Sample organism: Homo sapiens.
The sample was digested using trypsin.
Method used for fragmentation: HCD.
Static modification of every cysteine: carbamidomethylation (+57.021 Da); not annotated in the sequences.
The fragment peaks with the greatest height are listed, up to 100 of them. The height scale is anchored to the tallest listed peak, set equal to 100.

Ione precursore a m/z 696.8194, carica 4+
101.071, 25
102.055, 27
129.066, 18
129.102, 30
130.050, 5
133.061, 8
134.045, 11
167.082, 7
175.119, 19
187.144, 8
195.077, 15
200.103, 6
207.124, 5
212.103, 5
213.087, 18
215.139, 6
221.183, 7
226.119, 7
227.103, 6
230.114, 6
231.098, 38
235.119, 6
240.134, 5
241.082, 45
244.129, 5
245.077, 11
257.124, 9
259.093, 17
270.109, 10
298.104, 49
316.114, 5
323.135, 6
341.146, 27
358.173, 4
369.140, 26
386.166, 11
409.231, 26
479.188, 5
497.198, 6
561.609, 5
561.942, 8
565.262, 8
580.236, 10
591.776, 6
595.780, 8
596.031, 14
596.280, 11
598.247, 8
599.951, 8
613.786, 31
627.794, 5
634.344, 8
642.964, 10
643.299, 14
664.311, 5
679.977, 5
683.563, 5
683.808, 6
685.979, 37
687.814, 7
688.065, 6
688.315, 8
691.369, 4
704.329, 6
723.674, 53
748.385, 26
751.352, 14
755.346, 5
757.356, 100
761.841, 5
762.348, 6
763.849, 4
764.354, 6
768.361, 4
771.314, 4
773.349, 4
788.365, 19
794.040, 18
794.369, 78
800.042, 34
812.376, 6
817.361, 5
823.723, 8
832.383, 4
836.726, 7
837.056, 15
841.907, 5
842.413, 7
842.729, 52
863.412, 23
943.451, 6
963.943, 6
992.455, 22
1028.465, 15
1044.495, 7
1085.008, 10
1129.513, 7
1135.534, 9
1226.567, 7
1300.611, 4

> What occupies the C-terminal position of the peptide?
It is arginine (R).

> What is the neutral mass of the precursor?
The calculation (m/z − 1.00728) × 4 returns 2783.248 Da.

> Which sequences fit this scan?
1) EEGAQTLEEDRAQTPHEDGGPQPHR - 0.99

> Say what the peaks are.
175.12 y1 | 409.23 y3 | 634.34 y5 | 691.37 y6 | 748.39 y7 | 863.41 y8 | 992.46 y9 | 1129.51 y10 | 565.26 y10++ | 1226.57 y11 | 613.79 y11++ | 664.31 y12++ | 841.91 y15++ | 561.61 y15+++ | 599.95 y16+++ | 963.94 y17++ | 642.96 y17+++ | 1028.47 y18++ | 685.98 y18+++ | 1085.01 y19++ | 723.67 y19+++ | 1135.53 y20++ | 757.36 y20+++ | 800.04 y21+++ | 823.72 y22+++ | 842.73 y23+++ | 259.09 b2 | 316.11 b3 | 755.35 y14-NH3++ | 241.08 b2-H2O | 298.10 b3-H2O | 369.14 b4-H2O | 497.20 b5-H2O | 598.25 b6-H2O | 102.06 a1 | 231.10 a2 | 129.07 int. GA | 187.14 int. TL-CO | 200.10 int. AQ | 207.12 int. PH-CO | 212.10 int. GGP | 215.14 int. TL | 226.12 int. PQ | 230.11 int. QT | 235.12 int. PH | 245.08 int. ED | 257.12 int. GAQ | 358.17 int. GAQT | 386.17 int. EGAQ | 479.19 int. PHED | 101.07 Q immonium | 561.94 y15+++ 13C | 643.30 y17+++ 13C | 842.41 y15++ 13C

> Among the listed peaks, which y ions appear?
y1, y3, y5, y6, y7, y8, y9, y10, y11, y12, y15, y16, y17, y18, y19, y20, y21, y22 and y23.